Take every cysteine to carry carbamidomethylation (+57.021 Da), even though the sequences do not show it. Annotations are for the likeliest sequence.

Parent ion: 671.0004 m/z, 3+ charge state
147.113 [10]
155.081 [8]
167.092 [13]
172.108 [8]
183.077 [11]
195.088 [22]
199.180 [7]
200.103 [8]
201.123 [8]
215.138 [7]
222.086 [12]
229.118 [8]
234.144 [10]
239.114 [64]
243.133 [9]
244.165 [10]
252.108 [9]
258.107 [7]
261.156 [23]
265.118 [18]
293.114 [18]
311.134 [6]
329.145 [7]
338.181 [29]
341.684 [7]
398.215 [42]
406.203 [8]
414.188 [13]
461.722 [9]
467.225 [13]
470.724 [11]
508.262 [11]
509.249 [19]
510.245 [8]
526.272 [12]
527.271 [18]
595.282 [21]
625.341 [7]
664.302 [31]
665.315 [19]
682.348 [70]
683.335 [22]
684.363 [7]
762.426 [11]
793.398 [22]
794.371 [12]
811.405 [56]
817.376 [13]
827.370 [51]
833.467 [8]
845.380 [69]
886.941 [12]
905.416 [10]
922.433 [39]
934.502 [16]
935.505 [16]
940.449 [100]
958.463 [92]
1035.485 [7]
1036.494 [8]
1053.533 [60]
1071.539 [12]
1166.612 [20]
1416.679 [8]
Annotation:
m/z 147.113: y1
m/z 201.123: VE-CO internal
m/z 215.138: IE-CO internal
m/z 229.118: VE internal
m/z 239.114: b2
m/z 243.133: IE internal
m/z 252.108: HN internal
m/z 258.107: EQ internal
m/z 261.156: y2
m/z 338.181: b3
m/z 341.684: y6(2+)
m/z 398.215: y3
m/z 406.203: y7(2+)
m/z 414.188: b7-H2O(2+)
m/z 461.722: y8-H2O(2+)
m/z 467.225: b4
m/z 470.724: y8(2+)
m/z 508.262: y4-H2O
m/z 509.249: y4-NH3
m/z 526.272: y4
m/z 527.271: y9(2+)
m/z 595.282: b5
m/z 625.341: y5
m/z 664.302: b6-H2O
m/z 665.315: b11(2+)
m/z 793.398: y7-H2O
m/z 794.371: y7-NH3
m/z 811.405: y7
m/z 827.370: b7-H2O
m/z 845.380: b7
m/z 886.941: y15(2+)
m/z 922.433: y8-H2O
m/z 940.449: y8
m/z 958.463: b8
m/z 1036.494: y9-NH3
m/z 1053.533: y9
m/z 1071.539: b9
m/z 1166.612: y10
Call: THVEQSYLIEEGVQHNK (0.99)
Molecular formula: C87H135N25O30
Calculated mass: 2009.9807 Da
Explained intensity: 73%
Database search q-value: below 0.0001
Protein match: Glycosyltransferase (BATR1942_14760, A0ABM5M178)
Species: Bacillus atrophaeus
Neutral mass: 2009.979 Da

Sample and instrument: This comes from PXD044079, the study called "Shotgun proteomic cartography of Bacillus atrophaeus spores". Source species: Bacillus atrophaeus ATCC 9372. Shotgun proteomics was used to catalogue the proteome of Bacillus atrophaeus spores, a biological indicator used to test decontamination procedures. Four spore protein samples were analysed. Recorded for this sample: strain: ATCC 9372; material: spores; extract: SDS-PAGE single band, trypsin digest. Proteolysis was carried out with trypsin. Measured on Q Exactive HF.